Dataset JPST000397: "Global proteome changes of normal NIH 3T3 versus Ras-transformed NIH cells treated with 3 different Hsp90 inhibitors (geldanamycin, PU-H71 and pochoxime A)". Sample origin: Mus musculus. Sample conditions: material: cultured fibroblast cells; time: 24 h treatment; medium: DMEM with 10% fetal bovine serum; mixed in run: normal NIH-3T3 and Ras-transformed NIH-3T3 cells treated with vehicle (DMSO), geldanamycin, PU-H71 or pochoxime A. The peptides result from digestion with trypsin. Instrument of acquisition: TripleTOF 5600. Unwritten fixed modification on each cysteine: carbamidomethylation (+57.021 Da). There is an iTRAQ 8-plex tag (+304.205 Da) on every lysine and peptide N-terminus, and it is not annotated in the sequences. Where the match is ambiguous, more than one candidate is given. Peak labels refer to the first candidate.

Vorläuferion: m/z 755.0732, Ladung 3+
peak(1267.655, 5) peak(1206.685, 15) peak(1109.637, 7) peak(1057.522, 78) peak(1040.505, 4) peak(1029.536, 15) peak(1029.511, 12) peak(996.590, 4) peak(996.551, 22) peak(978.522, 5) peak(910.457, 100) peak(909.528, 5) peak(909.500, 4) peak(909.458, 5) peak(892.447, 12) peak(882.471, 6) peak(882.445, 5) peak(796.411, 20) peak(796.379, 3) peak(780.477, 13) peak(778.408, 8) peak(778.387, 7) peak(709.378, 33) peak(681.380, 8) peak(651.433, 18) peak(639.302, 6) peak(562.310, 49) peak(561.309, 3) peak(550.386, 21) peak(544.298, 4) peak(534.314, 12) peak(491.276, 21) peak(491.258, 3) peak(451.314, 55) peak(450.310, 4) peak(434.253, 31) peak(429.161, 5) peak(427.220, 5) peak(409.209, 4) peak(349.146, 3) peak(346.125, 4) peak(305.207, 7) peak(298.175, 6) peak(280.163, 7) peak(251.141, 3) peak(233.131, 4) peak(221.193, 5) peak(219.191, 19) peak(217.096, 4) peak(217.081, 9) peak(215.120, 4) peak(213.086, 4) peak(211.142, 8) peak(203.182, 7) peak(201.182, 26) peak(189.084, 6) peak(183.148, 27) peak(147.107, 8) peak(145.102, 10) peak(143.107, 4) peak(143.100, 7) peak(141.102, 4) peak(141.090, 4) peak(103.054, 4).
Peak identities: 451.314 is y1 +K, 550.386 is y2 +V, 651.433 is y3 +T, 780.477 is y4 +E, 909.528 is y5 +E, 996.551 is y6 +S, 1109.637 is y7 +I, 1206.685 is y8 +P, 434.253 is b1 +E, 491.276 is b2 +G, 562.310 is b3 +A, 709.378 is b4 +F, 796.411 is b5 +S, 910.457 is b6 +N, 1057.522 is b7 +F, 1267.655 is b9 +PI, 544.298 is b3-H2O, 778.408 is b5-H2O, 892.447 is b6-H2O, 1040.505 is b7-NH3, 534.314 is a3, 183.148 is internal-PI-CO, 189.084 is internal-SE-CO, 211.142 is internal-PI, 217.081 is internal-SE, 280.163 is internal-PIS-H2O, 298.175 is internal-PIS, 346.125 is internal-SEE, 427.220 is internal-PISE
Rank 1: EGAFSNFPISEETVK (prob. 0.99)
Formula: C88[13C]14H159N23[15N]2O32
Matched intensity: 73%
Bond coverage: 14 of 14
Species: Mus musculus
Order not fixed by the main ion series: none